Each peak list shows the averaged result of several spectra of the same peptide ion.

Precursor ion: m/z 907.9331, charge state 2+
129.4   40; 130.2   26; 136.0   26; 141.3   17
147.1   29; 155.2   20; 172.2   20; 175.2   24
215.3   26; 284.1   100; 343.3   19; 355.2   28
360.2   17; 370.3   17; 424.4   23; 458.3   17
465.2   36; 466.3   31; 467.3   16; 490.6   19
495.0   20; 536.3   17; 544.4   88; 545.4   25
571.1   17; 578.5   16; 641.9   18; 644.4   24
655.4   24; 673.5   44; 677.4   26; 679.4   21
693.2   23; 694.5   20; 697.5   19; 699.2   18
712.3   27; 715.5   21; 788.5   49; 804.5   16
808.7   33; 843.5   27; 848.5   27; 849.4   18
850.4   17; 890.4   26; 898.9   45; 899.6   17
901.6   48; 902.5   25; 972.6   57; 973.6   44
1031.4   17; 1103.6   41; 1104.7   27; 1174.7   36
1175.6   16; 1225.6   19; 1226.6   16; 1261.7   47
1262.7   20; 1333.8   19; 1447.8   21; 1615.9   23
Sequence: QAPADASAMAIDEPSNVK, probability 99%
Mods: none | Formula: C75H123N21O29S
Assignments: y1 at 147.1, y3 at 360.2, y5 at 544.4, y6 at 673.5, y7 at 788.5, y8 at 901.6, y9 at 972.6, y10 at 1103.6, y11 at 1174.7, y12 at 1261.7, y14 at 1447.8, y16 at 1615.9, y16(2+) at 808.7, b8 at 712.3, b9 at 843.5, y3-17 at 343.3, y6-18 at 655.4, y14-18(2+) at 715.5, b5-18 at 465.2, b6-18 at 536.3, b8-18 at 694.5, a2 at 172.2, prec-18(2+) at 898.9, y5 13C at 545.4, y8 13C at 902.5, y9 13C at 973.6, y10 13C at 1104.7, y11 13C at 1175.6, y12 13C at 1262.7

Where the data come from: Biological source: Zea mays. Which fragmentation method? HCD. MS2 resolution: low (0.5 m/z tolerance).